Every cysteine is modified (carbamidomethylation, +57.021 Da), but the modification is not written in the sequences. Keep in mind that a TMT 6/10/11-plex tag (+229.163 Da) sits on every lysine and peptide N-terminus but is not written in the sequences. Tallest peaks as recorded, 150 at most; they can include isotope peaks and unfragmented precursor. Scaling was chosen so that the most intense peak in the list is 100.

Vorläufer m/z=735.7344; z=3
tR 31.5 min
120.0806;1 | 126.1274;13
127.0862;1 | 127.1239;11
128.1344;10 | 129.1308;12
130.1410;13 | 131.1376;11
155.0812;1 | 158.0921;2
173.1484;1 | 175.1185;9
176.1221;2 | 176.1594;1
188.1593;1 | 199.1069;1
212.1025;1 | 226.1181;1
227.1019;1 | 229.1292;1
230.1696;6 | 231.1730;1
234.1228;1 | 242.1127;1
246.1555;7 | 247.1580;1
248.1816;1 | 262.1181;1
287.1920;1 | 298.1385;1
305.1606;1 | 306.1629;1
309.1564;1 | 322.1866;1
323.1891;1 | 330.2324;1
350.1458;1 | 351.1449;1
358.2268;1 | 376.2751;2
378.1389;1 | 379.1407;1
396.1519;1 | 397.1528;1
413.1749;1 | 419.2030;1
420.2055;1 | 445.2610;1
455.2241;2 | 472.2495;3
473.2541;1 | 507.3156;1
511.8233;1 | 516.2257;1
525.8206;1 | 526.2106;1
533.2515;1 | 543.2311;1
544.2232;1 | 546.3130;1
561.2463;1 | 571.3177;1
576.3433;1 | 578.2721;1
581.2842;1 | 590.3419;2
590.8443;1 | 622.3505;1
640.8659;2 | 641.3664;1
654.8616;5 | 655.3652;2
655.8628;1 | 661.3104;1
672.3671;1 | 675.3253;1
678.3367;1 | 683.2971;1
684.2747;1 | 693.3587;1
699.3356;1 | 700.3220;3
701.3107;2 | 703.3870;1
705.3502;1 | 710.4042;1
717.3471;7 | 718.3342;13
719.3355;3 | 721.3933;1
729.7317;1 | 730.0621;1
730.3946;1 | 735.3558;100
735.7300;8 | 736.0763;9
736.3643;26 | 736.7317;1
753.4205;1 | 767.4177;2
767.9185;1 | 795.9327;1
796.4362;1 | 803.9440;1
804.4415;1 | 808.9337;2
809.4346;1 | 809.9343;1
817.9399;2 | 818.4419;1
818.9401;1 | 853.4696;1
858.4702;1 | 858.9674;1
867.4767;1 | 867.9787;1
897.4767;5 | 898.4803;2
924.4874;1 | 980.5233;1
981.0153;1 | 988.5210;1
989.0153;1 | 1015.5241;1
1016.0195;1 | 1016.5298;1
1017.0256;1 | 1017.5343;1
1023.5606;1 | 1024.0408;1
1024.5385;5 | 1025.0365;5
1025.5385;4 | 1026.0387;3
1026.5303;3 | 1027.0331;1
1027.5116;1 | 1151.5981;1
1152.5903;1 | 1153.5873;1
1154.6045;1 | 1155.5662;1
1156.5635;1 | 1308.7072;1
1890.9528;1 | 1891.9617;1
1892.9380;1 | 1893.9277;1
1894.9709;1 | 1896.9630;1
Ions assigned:
  175.1185 y1
  246.1555 y2
  472.2495 y4
  571.3177 y5
  672.3671 y6
  897.4767 y8
  1155.5662 y10
  924.4874 y14^2+
  287.1920 b1
  358.2268 b2
  445.2610 b3
  546.3130 b4
  525.8206 b6^2+
  590.3419 b7^2+
  1308.7072 b8
  654.8616 b8^2+
  703.3870 b9^2+
  767.4177 b10^2+
  817.9399 b11^2+
  867.4767 b12^2+
  980.5233 b14^2+
  158.0921 y1-NH3
  229.1292 y2-NH3
  455.2241 y4-NH3
  808.9337 b11-H2O^2+
  858.4702 b12-H2O^2+
  330.2324 a2
  729.7317 parent-H2O^3+
  735.7300 parent^3+
  298.1385 internal-PEA
  120.0806 Imm-F
  230.1696 tag ion
  126.1274 reporter ion
  127.1239 reporter ion
  128.1344 reporter ion
  129.1308 reporter ion
  130.1410 reporter ion
  131.1376 reporter ion
  176.1221 y1 isotope
  231.1730 tag ion isotope
  247.1580 y2 isotope
  473.2541 y4 isotope
  590.8443 b7^2+ isotope
  655.3652 b8^2+ isotope
  655.8628 b8^2+ 2nd isotope
  730.0621 parent-H2O^3+ isotope
  730.3946 parent-H2O^3+ 2nd isotope
  767.9185 b10^2+ isotope
  809.4346 b11-H2O^2+ isotope
  809.9343 b11-H2O^2+ 2nd isotope
  818.4419 b11^2+ isotope
  818.9401 b11^2+ 2nd isotope
  858.9674 b12-H2O^2+ isotope
  867.9787 b12^2+ isotope
  898.4803 y8 isotope
  1156.5635 y10 isotope
Match: GASTFKEEPQTVPEAR
Estimated probability: 0.99
Next best: none
Mods: only the fixed ones | Chemical formula: C91[13C]8H159N23[15N]2O31 | Monoisotopic mass: 2204.1843 Da | Matched intensity: 39% | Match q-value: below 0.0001 | Observed mass: 2204.181 Da | Order taken from the database: F5-K6, P13-E14

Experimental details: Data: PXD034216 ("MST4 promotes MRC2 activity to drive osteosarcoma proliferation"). The material is from Homo sapiens. Conditions of this sample: strain: SaOS-2; material: osteosarcoma cells; tmt mix: MST4 overexpression and empty vector control, three replicates each. Digest: trypsin. Run on Orbitrap Fusion, fragmented with HCD.